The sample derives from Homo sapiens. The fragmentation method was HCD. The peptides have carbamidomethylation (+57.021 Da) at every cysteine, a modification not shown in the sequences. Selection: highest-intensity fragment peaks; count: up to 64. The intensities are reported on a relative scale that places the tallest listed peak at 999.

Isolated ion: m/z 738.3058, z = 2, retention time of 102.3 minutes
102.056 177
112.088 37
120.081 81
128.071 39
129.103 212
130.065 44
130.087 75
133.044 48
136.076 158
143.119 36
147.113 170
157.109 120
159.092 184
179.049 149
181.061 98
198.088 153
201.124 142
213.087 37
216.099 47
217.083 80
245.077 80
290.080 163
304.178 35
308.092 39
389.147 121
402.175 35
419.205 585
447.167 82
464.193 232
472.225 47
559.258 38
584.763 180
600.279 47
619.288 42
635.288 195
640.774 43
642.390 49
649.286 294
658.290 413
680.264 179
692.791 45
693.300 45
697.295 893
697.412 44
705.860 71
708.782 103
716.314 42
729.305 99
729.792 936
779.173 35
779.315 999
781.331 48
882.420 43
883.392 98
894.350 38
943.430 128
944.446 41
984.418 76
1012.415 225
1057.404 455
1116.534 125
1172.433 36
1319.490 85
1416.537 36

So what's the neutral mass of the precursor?
Subtract 1.00728 from the m/z and multiply the result by 2: 1474.597 Da.

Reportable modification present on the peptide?
No reportable modification.

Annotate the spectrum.
179.049 is y_1 +C; 308.092 is y_2 +E; 464.193 is y_3 +R; 779.315 is y_5 +WE; 894.350 is y_6 +D; 1057.404 is y_7 +Y; 1172.433 is y_8 +D; 1319.490 is y_9 +F; 304.178 is b_2 +RF; 419.205 is b_3 +D; 697.295 is b_5 +YD; 1012.415 is b_7 +WE; 584.763 is b_8^2+ +R; 649.286 is b_9^2+ +E; 290.080 is y_2-H2O; 447.167 is y_3-NH3; 402.175 is b_3-NH3; 680.264 is b_5-NH3; 640.774 is b_9-NH3^2+; 984.418 is a_7; 729.305 is precursor-H2O^2+; 729.792 is precursor-NH3^2+; 102.056 is Imm-E; 112.088 is Imm-R-NH3; 120.081 is Imm-F; 133.044 is Imm-C(cam); 136.076 is Imm-Y; 159.092 is Imm-W

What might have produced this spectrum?
RFDYDWEREC
P(correct): 99%
Close rivals: none found

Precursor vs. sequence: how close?
The deviation from the calculated m/z of 738.3041 is +2.4 ppm.

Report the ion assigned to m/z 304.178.
m/z 304.178 is due to b_2, that is, the first 2 residues (RF), charge 1+.